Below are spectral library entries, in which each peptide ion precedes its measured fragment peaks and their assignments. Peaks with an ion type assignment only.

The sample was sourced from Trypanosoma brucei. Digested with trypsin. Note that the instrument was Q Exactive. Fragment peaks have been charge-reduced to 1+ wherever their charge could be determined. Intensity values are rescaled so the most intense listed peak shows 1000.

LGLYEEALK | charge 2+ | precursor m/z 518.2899
- 102.055/118 <E immonium>
- 129.103/284 <y1-H2O>
- 130.087/148 <y1-NH3>
- 136.076/626 <Y immonium>
- 143.118/227 <a2>
- 147.113/229 <y1>
- 171.113/321 <b2>
- 249.160/316 <int. LY-CO>
- 260.198/130 <y2>
- 265.119/44 <int. YE-CO>
- 277.155/72 <int. LY>
- 284.196/75 <b3>
- 293.114/128 <int. YE>
- 330.129/97 <int. EEA>
- 331.234/200 <y3>
- 422.156/90 <int. YEE>
- 460.276/189 <y4>
- 493.193/153 <int. YEEA>
- 571.308/50 <y5-H2O>
- 589.322/396 <y5>
- 752.383/973 <y6>
- 865.468/315 <y7>
- 922.489/1000 <y8>
ID confidence: 0.99

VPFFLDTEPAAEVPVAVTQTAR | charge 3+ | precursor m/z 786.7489
- 101.072/46 <Q immonium>
- 102.056/81 <E immonium>
- 120.081/178 <F immonium>
- 143.118/34 <int. VA-CO>
- 169.098/34 <int. PA>
- 169.134/114 <a2>
- 171.113/40 <int. VA>
- 175.120/74 <y1>
- 183.113/31 <int. VT-H2O>
- 197.129/98 <b2>
- 201.088/92 <int. AE>
- 201.125/39 <int. VT>
- 229.117/35 <int. LD>
- 233.165/84 <int. FL-CO>
- 240.134/39 <int. PAA>
- 261.160/95 <int. FL>
- 268.166/58 <int. PVA>
- 369.176/64 <int. EPAA>
- 392.198/27 <int. PFF>
- 475.260/26 <y4>
- 576.307/67 <y5>
- 620.308/58 <int. PFFLD>
- 675.377/90 <y6>
- 719.378/30 <b6>
- 746.419/227 <y7>
- 802.402/26 <b7-H2O>
- 845.490/51 <y8>
- 931.465/63 <b8-H2O>
- 942.539/1000 <y9>
- 949.468/238 <b8>
- 1046.524/61 <b9>
- 1117.554/102 <b10>
- 1188.601/55 <b11>
- 1317.646/40 <b12>
ID confidence: 0.99